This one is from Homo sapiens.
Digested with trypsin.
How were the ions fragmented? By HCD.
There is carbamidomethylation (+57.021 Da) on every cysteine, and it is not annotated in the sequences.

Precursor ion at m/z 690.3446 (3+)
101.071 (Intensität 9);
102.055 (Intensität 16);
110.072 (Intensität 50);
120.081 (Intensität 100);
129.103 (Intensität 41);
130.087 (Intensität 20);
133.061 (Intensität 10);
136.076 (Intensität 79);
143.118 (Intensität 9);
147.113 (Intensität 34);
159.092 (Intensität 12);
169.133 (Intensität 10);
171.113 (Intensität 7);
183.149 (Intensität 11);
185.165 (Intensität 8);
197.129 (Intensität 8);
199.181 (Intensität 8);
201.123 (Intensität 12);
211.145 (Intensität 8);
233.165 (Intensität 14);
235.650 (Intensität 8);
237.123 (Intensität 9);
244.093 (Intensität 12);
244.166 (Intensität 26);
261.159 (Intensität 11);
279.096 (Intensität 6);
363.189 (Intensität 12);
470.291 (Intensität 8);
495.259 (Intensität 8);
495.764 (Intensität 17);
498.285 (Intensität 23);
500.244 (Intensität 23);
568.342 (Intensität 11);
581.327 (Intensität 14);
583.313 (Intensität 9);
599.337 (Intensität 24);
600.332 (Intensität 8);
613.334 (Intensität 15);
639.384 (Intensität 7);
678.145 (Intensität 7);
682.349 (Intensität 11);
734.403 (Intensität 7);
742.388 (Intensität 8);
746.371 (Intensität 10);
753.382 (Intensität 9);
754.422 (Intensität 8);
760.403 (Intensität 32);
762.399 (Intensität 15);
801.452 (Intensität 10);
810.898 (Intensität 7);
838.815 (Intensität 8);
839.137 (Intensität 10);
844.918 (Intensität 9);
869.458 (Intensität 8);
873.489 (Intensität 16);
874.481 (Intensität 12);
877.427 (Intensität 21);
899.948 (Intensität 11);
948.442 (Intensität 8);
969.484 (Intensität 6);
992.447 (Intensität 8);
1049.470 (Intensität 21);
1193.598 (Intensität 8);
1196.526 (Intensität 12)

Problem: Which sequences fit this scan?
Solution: RMPITYDN(deam)GFLFIHTDK
How sure: confident, 99%

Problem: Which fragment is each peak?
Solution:
110.072,imm(H)
120.081,imm(F)
129.103,y1-H2O+
130.087,y1-NH3+
136.076,imm(Y)
147.113,y1+
183.149,PI-CO internal
211.145,PI internal
233.165,FL-CO internal
261.159,FL internal
279.096,YD internal
363.189,y3+
470.291,a4+
498.285,b4+
500.244,y4+
581.327,b5-H2O+
599.337,b5+
613.334,y5+
734.403,a6+
742.388,y6-H2O+
760.403,y6+
762.399,b6+
844.918,b14-H2O++
873.489,y7+
877.427,b7+
948.442,y16-NH3++
992.447,b8+
1049.470,b9+
1196.526,b10+